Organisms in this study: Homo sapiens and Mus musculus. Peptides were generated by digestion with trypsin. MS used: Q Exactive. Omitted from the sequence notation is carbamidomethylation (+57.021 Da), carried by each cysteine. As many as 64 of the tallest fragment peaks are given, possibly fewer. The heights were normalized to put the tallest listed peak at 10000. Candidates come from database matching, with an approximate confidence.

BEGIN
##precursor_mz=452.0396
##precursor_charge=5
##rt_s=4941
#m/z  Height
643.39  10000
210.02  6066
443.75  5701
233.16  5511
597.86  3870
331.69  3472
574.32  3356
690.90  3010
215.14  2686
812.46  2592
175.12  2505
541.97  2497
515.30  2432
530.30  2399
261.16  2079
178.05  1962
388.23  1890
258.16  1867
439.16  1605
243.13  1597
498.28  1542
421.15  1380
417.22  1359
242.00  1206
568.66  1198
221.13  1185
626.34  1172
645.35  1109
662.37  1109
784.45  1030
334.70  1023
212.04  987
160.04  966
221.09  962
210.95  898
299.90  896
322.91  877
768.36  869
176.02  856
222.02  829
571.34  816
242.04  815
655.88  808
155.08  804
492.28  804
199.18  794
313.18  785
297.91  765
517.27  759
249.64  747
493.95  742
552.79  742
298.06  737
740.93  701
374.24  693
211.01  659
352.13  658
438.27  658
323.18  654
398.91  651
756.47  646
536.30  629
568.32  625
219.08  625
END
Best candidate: YGMSPPGSVADKRKNPPWIR (99%)
PTMs: none
Monoisotopic mass: 2255.1633 Da
Mass error: -0.8 ppm
Explained intensity: 24%
From protein: Large ribosomal subunit protein uL24m (MRPL24, Q96A35)
Neutral mass: 2255.162 Da
Order not fixed by the main ion series: Y1-G2, G7-S8, A10-D11, K12-N15, P17-I19
Labelled peaks: 175.12: y1, 571.34: y4, 334.70: y5++, 597.86: y9++, 398.91: y9+++, 690.90: y11++, 493.95: y12+++, 812.46: y14++, 541.97: y14+++, 574.32: y15+++, 221.09: b2, 352.13: b3, 439.16: b4, 421.15: b4-H2O